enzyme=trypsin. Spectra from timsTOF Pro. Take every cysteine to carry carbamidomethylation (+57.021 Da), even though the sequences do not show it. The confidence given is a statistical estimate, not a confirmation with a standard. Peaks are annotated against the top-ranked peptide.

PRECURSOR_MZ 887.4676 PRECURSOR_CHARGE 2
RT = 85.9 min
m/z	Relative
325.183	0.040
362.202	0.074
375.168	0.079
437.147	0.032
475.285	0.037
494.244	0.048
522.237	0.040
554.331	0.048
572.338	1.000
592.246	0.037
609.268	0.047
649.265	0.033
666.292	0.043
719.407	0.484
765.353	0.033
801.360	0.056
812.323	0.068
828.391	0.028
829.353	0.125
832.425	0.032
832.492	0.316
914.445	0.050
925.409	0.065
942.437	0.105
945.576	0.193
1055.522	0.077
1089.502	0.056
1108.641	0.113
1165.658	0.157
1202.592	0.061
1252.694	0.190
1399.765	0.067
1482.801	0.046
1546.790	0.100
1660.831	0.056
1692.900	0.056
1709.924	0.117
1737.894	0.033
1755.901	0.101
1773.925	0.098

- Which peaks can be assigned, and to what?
  362.202 y3+, 375.168 b3+, 475.285 y4+, 494.244 a4+, 522.237 b4+, 554.331 y5-H2O+, 572.338 y5+, 592.246 b5-NH3+, 609.268 b5+, 649.265 b6-NH3+, 666.292 b6+, 719.407 y6+, 765.353 b7-CH4SO+, 801.360 a7+, 812.323 b7-NH3+, 829.353 b7+, 832.492 y7+, 914.445 a8+, 925.409 b8-NH3+, 942.437 b8+, 945.576 y8+, 1055.522 b9+, 1108.641 y9+, 1165.658 y10+, 1202.592 b10+, 1252.694 y11+, 1399.765 y12+, 1482.801 y13-CH4SO+, 1546.790 y13+, 1660.831 y14+, 1773.925 p+

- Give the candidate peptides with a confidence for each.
  INM(ox)FSGYLLFPINTK
Estimated confidence: very strong, 99%

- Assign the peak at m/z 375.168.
  m/z 375.168 corresponds to b3+, i.e. the first 3 residues (INM), charge 1+.